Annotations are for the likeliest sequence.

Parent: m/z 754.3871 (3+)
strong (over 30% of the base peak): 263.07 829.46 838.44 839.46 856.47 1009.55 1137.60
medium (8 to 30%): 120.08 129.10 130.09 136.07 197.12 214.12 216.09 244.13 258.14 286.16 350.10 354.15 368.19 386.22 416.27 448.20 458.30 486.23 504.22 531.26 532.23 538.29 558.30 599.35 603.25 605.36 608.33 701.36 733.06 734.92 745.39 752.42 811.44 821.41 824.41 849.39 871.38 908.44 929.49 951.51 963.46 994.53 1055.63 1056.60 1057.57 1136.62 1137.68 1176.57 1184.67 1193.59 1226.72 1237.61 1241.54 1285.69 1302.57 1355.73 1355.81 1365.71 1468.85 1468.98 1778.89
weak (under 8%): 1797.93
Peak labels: 120.08 (imm. F); 130.09 (y1-NH3); 263.07 (b2); 350.10 (b3); 458.30 (y4); 605.36 (y5); 734.92 (y13++); 811.44 (y7-H2O); 829.46 (y7); 856.47 (y15++); 1056.60 (y9); 1057.57 (y19++); 1137.68 (y10-H2O); 1226.72 (y11); 1468.85 (y13)
Potential peptides:
  M[+15.9949]DSTVNEIEAVKVHSFPTLK [0.99]
PTMs: oxidation on M1 | Chemical formula: C99H161N25O33S | Matched intensity: 26% | Backbone bonds with an ion: 10 of 19

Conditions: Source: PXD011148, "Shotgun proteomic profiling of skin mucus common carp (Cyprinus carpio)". Sample species: Cyprinus carpio. Proteolytic enzyme: trypsin. Note that the instrument was TripleTOF 5600.